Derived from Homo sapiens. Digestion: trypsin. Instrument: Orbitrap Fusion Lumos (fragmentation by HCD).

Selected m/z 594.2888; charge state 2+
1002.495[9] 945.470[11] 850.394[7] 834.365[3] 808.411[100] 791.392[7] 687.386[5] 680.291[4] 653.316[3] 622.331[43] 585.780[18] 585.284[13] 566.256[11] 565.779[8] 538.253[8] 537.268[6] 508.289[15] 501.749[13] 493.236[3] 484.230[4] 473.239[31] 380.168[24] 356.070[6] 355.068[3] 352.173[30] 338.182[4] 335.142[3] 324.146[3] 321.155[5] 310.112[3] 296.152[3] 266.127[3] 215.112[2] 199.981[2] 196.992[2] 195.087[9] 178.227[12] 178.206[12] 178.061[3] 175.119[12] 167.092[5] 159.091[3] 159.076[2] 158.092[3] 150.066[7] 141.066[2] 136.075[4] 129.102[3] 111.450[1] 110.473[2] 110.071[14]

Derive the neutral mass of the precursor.
From (m/z − 1.00728) × 2 we get 1186.563 Da.

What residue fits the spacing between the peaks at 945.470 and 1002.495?
Taking the difference yields 57.025, in agreement with glycine (G), residue mass 57.021.

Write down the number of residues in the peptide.
It contains 11 residues.

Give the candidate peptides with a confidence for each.
GGAGHWNGLYR [99%]

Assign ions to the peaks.
y1 at 175.119, y2 at 338.182, y4 at 508.289, y5 at 622.331, y6 at 808.411, y7 at 945.470, y7²⁺ at 473.239, y8 at 1002.495, y8²⁺ at 501.749, y9²⁺ at 537.268, y10²⁺ at 565.779, b5 at 380.168, b7 at 680.291, b9 at 850.394, y2-NH3 at 321.155, y6-NH3 at 791.392, y8-NH3²⁺ at 493.236, a3 at 158.092, a5 at 352.173, precursor-H2O²⁺ at 585.284, precursor-NH3²⁺ at 585.780, int GH-CO at 167.092, int GH at 195.087, int AGH at 266.127, int HW-CO at 296.152, int HW at 324.146, imm(H) at 110.071, imm(Y) at 136.075, imm(W) at 159.091

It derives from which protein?
Inositol 1,4,5-trisphosphate-gated calcium channel ITPR3 (ITPR3, Q14573), residues 295 to 305.

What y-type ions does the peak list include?
y1, y2, y4, y5, y6, y7, y8, y9 and y10.

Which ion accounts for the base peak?
At m/z 808.411 the ion is y6, which denotes the last 6 residues (WNGLYR), charge 1+.